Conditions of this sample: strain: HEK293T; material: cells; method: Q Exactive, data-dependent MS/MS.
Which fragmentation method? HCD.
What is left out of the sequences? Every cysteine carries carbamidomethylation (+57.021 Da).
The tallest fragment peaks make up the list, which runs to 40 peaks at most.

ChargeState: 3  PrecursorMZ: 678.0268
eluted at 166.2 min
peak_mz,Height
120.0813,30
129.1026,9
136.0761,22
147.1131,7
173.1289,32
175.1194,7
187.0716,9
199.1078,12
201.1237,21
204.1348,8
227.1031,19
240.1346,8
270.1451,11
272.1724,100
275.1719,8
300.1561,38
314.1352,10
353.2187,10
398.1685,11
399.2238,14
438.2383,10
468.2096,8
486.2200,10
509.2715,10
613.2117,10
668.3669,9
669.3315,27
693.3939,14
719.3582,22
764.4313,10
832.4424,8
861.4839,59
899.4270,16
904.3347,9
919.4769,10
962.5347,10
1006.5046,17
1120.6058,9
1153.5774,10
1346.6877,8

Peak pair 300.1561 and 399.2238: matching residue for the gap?
Observed 99.0677, residue mass 99.0684, matched to valine (V).

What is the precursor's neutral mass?
2031.059 Da, which is the difference m/z − 1.00728 multiplied by 3.

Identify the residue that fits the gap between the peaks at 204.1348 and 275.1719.
A residue mass of 71.0371, that of alanine (A), matches the observed gap of 71.0371.

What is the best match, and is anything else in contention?
* ADLVSTVPESATPAALAYAGK (confidence 99%)

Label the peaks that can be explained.
861.4839 is y9, 300.1561 is b3, 136.0761 is imm Y, 693.3939 is y7, 399.2238 is b4, 270.1451 is ATP internal, 509.2715 is y5, 486.2200 is PESAT internal, 314.1352 is PES internal, 1153.5774 is b12-H2O, 353.2187 is PAAL internal, 962.5347 is y10, 764.4313 is y8, 438.2383 is y4, 668.3669 is b7-H2O, 129.1026 is y1-H2O, 1120.6058 is y12, 187.0716 is b2, 1346.6877 is y14, 275.1719 is y3, 240.1346 is PAA internal, 204.1348 is y2, 147.1131 is y1
Apparently also in the isolation window: TM[Oxidation]GFCYQILTEPNADPR/3 at m/z 676.98, with 175.1194 is y1, 272.1724 is y2, 613.2117 is b5, 669.3315 is y6, 899.4270 is y8, 904.3347 is b7